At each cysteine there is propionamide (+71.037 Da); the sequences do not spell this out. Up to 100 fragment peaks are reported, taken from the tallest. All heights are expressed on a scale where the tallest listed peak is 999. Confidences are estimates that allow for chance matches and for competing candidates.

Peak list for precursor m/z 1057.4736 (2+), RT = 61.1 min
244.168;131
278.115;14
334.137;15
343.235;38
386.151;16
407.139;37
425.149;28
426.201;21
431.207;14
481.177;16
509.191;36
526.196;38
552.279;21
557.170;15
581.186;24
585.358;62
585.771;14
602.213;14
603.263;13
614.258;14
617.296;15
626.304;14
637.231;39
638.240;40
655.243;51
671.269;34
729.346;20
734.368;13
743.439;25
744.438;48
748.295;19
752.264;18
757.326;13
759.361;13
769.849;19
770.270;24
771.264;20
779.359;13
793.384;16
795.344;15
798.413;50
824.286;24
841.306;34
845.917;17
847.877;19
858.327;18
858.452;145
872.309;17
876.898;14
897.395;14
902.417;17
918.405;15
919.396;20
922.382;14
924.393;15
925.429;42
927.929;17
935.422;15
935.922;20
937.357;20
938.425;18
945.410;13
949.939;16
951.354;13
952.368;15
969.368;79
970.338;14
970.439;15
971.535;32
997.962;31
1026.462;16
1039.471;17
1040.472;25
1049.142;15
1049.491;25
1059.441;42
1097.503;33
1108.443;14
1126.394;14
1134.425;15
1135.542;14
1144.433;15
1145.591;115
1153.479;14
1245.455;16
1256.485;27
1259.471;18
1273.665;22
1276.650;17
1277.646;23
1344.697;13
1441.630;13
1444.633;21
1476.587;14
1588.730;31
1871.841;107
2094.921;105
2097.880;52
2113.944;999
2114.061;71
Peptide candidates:
1) CSYTEDAQCIDGTIEVPK 99%
Formula: C88H140N22O34S2; Error: -0.8 ppm; Backbone bonds with an ion: 13 of 17; Taxon: Homo sapiens; Measured neutral mass: 2112.933 Da
Ions assigned: 244.168 = y2, 343.235 = y3, 585.358 = y5, 743.439 = y7, 858.452 = y8, 971.535 = y9, 1145.591 = y10, 1273.665 = y11, 1344.697 = y12, 1588.730 = y14, 970.439 = y17²⁺, 425.149 = b3, 526.196 = b4, 655.243 = b5, 770.270 = b6, 841.306 = b7, 969.368 = b8, 1256.485 = b10, 918.405 = y16-NH3²⁺, 407.139 = b3-H2O, 637.231 = b5-H2O, 752.264 = b6-H2O, 951.354 = b8-H2O, 1126.394 = b9-NH3, 2113.944 = precursor, 509.191 = internal-YTED

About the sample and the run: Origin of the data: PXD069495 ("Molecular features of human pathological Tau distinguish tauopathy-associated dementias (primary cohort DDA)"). This one is from Homo sapiens. Recorded for this sample: material: cerebral cortex; clinical group: Alzheimer disease; extract: sarkosyl-insoluble fraction. Proteolysis: trypsin. The mass spectrometer was timsTOF Pro.